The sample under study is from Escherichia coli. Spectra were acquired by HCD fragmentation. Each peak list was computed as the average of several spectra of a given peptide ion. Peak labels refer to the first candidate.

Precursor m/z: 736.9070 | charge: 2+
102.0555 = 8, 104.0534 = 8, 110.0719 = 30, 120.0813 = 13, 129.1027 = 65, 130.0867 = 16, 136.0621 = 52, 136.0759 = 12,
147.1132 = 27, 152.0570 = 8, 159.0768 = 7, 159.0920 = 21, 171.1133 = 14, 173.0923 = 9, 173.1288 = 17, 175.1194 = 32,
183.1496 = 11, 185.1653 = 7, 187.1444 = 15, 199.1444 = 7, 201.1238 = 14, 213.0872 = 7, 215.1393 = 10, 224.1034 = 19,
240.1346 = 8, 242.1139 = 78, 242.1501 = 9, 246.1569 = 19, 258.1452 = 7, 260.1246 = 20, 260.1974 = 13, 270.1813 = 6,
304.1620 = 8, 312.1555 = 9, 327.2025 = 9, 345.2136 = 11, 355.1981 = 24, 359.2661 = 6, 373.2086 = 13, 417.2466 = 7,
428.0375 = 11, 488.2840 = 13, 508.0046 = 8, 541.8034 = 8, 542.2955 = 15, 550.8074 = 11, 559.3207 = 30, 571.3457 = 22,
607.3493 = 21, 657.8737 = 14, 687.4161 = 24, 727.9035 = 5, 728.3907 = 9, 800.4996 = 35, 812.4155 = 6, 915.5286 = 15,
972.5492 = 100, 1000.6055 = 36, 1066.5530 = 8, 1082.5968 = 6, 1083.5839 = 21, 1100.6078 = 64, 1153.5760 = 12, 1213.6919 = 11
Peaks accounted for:
mz,ion
175.1194,y1
304.1620,y2
417.2466,y3
488.2840,y4
559.3207,y5
687.4161,y6
800.4996,y7
915.5286,y8
972.5492,y9
1100.6078,y10
550.8074,y10²⁺
1213.6919,y11
607.3493,y11²⁺
657.8737,y12²⁺
159.0768,b2
260.1246,b3
373.2086,b4
542.2955,y5-NH3
1082.5968,y10-H2O
1083.5839,y10-NH3
541.8034,y10-H2O²⁺
242.1139,b3-H2O
355.1981,b4-H2O
345.2136,a4
727.9035,prec-H2O²⁺
728.3907,prec-NH3²⁺
187.1444,TL-CO internal
215.1393,TL internal
242.1501,LQ internal
102.0555,immonium E
Candidate: GTTLQGDLKAAIER - very high, 99%
Cleavages seen: 12 of 13
Species: Escherichia coli
Stretches of unproven order: G1-T2